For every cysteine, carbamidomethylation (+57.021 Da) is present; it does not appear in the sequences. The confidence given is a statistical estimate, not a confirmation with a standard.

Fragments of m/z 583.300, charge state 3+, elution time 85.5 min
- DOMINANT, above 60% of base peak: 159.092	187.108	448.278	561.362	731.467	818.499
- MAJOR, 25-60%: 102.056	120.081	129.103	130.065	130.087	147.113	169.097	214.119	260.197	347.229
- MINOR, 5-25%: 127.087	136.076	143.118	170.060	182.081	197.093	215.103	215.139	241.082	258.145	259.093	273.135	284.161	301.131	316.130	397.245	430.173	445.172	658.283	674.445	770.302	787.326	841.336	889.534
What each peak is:
  147.11 y1 +K
  260.20 y2 +L
  347.23 y3 +S
  448.28 y4 +T
  561.36 y5 +L
  674.45 y6 +L
  731.47 y7 +G
  818.50 y8 +S
  889.53 y9 +A
  214.12 b2 +VN
  658.28 b5 +WEE
  787.33 b6 +E
  129.10 y1-H2O
  130.09 y1-NH3
  197.09 b2-NH3
  770.30 b6-NH3
  841.34 b7-NH3
  215.14 internal LT
  241.08 internal EE-H2O
  258.15 internal SGL
  259.09 internal EE
  273.14 internal NW-CO
  301.13 internal NW
  316.13 internal WE
  430.17 internal NWE
  445.17 internal WEE
  102.06 imm. E
  159.09 imm. W
Candidate peptides:
1. VNWEEEAASGLLTSLK isolated at M+1 (good, 90%)
PTMs: none | Formula: C77H123N19O27 | Calculated mass: 1745.8836 Da | Backbone bonds with an ion: 12 of 15 | Measured neutral mass: 1746.878 Da (M+1 peak)

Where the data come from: Sampled organism(s): Homo sapiens. PBMC culture supernatant proteins digested and analysed by high-resolution LC-MS/MS on a Q Exactive. The sample: material: PBMC culture supernatant; treatment: inflammatory stimulation plus dexamethasone; method: Q Exactive LC-MS/MS. Cleavage enzyme: trypsin. Precursors were fragmented using HCD.